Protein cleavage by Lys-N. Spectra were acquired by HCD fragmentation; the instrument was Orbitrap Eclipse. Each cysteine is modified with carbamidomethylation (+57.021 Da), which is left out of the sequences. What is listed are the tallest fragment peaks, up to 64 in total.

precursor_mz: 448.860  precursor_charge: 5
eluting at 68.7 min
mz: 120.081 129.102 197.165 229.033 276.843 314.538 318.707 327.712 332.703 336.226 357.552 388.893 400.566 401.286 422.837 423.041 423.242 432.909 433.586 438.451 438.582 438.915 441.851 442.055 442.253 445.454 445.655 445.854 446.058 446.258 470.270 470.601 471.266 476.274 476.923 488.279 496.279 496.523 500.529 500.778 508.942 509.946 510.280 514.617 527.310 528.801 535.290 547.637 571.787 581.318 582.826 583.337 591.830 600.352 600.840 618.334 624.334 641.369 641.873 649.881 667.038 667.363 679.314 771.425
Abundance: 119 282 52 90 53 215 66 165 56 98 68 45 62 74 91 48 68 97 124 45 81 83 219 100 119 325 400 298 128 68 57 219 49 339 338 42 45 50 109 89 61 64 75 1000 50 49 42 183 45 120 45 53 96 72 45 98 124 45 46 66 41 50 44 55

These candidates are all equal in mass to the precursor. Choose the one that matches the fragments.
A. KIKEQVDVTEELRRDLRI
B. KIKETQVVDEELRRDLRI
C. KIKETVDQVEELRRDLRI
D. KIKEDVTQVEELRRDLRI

Selected: C, KIKETVDQVEELRRDLRI. b and y ions matched to peaks: 9 for A, 11 for B, 15 for C and 12 for D.

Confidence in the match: 99%
Identified fragments: 276.843 -> y6^3, 314.538 -> y7^3, 357.552 -> y8^3, 400.566 -> y9^3, 401.286 -> y3, 423.242 -> y17^5, 433.586 -> y10^3, 445.454 -> p-17^5, 445.655 -> p-17^5+i, 445.854 -> p-17^5+2i, 446.058 -> p-17^5+3i, 476.274 -> y11^3, 514.617 -> y12^3, 527.310 -> y8-17^2, 547.637 -> y13^3, 581.318 -> y14^3, 583.337 -> b5-17, 591.830 -> y9-17^2, 600.352 -> y9^2, 624.334 -> y15^3, 641.369 -> y10-17^2, 641.873 -> y10-17^2+i, 649.881 -> y10^2, 667.038 -> y16^3, 771.425 -> y12^2